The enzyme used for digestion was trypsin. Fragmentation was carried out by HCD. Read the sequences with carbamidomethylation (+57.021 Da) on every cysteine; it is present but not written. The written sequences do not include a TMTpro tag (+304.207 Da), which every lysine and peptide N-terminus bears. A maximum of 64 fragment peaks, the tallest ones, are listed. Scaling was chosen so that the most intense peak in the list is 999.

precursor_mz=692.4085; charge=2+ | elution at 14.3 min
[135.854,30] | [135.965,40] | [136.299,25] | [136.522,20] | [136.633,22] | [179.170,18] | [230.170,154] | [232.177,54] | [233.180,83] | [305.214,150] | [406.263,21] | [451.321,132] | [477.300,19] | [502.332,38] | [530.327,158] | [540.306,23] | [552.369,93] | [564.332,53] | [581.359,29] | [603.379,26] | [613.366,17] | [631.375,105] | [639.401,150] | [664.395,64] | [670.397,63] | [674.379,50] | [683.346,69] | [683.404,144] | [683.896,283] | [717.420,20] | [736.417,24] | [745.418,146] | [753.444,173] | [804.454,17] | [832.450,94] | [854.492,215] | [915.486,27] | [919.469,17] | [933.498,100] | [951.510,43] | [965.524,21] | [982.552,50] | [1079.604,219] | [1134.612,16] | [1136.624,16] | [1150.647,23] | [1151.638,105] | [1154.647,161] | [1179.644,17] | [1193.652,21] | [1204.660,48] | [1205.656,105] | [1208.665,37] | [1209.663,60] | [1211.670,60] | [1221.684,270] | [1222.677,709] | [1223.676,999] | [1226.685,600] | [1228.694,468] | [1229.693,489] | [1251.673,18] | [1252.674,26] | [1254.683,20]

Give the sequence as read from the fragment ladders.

The precursor ion (m/z 692.4085, charge 2+) has a neutral mass of 1382.802 Da.

y-ion ladder, read starting at the C-terminus, from H2O plus a proton (19.018):
y1 451.321: +432.303 = K(+304.21)
y2 552.369: +101.048 = T
y3 639.401: +87.032 = S
y4 753.444: +114.043 = N
y5 854.492: +101.048 = T
y6 982.552: +128.060 = Q
Going from the last y ion to the whole peptide (MH+): 401.26 = P with the terminal +304.21

b series, read from the N-terminus, beginning at a proton (1.007):
b2 530.327: +529.320 = a mass that would fit P + Q, after taking off the terminal +304.21
b3 631.375: +101.048 = T
b4 745.418: +114.043 = N
b5 832.450: +87.032 = S
b6 933.498: +101.048 = T
Subtracting water and the last b ion from MH+: 432.30 = K(+304.21)

Matched peptide: PQTNSTK. Calculated mass: 1382.801 Da.

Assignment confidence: almost certain
Fragment assignments:
451.321 → y1
552.369 → y2
639.401 → y3
753.444 → y4
854.492 → y5
982.552 → y6
530.327 → b2
631.375 → b3
745.418 → b4
832.450 → b5
933.498 → b6
736.417 → y4-NH3
965.524 → y6-NH3
613.366 → b3-H2O
915.486 → b6-H2O
502.332 → a2
603.379 → a3
717.420 → a4
804.454 → a5
683.404 → prec-H2O++
683.896 → prec-NH3++
305.214 → whole tag